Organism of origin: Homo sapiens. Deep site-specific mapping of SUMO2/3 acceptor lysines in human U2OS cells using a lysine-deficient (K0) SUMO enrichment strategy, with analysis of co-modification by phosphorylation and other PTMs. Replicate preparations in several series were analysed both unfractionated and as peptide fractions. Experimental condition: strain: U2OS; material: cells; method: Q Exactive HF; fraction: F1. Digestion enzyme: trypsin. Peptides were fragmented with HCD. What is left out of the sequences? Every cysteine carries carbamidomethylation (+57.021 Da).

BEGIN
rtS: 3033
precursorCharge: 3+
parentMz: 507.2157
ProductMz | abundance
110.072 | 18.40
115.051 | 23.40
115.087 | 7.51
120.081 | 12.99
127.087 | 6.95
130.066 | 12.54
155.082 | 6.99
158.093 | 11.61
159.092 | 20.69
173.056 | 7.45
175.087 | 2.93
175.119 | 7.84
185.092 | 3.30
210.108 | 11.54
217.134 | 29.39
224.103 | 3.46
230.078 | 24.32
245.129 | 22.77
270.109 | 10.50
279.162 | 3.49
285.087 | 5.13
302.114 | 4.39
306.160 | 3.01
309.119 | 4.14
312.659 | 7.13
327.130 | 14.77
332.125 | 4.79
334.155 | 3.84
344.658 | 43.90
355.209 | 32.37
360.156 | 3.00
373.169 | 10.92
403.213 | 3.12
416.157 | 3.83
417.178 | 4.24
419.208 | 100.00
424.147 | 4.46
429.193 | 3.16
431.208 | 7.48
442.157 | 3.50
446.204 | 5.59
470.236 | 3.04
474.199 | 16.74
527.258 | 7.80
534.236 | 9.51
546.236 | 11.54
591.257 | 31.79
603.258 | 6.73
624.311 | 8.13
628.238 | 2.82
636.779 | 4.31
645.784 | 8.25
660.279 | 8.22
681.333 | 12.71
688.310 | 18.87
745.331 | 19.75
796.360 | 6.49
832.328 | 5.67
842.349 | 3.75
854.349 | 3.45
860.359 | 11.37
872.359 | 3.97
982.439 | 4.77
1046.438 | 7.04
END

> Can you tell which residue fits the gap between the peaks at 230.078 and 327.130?
The step is 97.052; proline (P) has residue mass 97.053 and matches it.

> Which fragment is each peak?
175.119 y(1) +R; 419.208 y(3) +PM[+15.9949]; 210.108 y(3) 2+; 534.236 y(4) +D; 591.257 y(5) +G; 688.310 y(6) +P; 344.658 y(6) 2+; 745.331 y(7) +G; 373.169 y(7) 2+; 860.359 y(8) +D; 1046.438 y(9) +W; 645.784 y(11) 2+ +PF; 115.051 b(2) +GG; 230.078 b(3) +D; 327.130 b(4) +P; 474.199 b(5) +F; 660.279 b(6) +W; 832.328 b(8) +DG; 158.093 y(1)-NH3; 355.209 y(3)-CH4SO; 470.236 y(4)-CH4SO; 527.258 y(5)-CH4SO; 624.311 y(6)-CH4SO; 312.659 y(6)-CH4SO 2+; 681.333 y(7)-CH4SO; 796.360 y(8)-CH4SO; 842.349 y(8)-H2O; 982.439 y(9)-CH4SO; 636.779 y(11)-H2O 2+; 309.119 b(4)-H2O; 446.204 a(5); 127.087 internal GP-CO; 155.082 internal GP; 173.056 internal GD; 217.134 internal PF-CO; 245.129 internal PF; 270.109 internal GDP; 302.114 internal WD; 306.160 internal FW-CO; 334.155 internal FW; 360.156 internal DPF; 417.178 internal GDPF; 431.208 internal PFW; 546.236 internal DPFW; 603.258 internal PFWDG; 120.081 imm. F; 159.092 imm. W

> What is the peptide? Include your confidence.
GGDPFWDGPGDPM[+15.9949]R - 0.99

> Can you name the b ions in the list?
b2, b3, b4, b5, b6 and b8.